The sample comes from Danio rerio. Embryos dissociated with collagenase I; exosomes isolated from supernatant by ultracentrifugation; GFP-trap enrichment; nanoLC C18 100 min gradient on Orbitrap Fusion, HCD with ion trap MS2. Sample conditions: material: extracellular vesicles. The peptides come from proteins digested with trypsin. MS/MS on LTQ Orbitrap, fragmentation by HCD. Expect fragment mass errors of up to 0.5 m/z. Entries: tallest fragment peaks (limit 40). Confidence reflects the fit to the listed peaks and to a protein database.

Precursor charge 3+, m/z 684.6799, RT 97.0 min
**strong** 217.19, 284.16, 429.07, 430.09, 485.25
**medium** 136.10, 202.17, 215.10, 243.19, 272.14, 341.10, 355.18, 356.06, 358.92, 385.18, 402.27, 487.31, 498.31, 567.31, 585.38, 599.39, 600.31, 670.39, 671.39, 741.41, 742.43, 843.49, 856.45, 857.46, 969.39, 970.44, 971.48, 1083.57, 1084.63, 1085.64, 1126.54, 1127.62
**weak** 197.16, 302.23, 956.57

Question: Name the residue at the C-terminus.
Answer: The residue is arginine (R).

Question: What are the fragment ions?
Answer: 272.14 = y2, 385.18 = y3, 498.31 = y4, 599.39 = y5, 670.39 = y6, 741.41 = y7, 856.45 = y8, 970.44 = y9, 1083.57 = y10, 302.23 = b3, 969.39 = b10, 485.25 = b10++, 284.16 = b3-H2O, 355.18 = b4-H2O, 217.19 = a2, 136.10 = imm(Y), 857.46 = y8 isotope, 971.48 = y9 isotope

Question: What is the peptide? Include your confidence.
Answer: MIGAAGSAYM[Oxidation]INDAATILPR
Certainty: very likely, 95%
Competing matches: M[Oxidation]IGAAGSAYMINDAATILPR [long shot, 5%]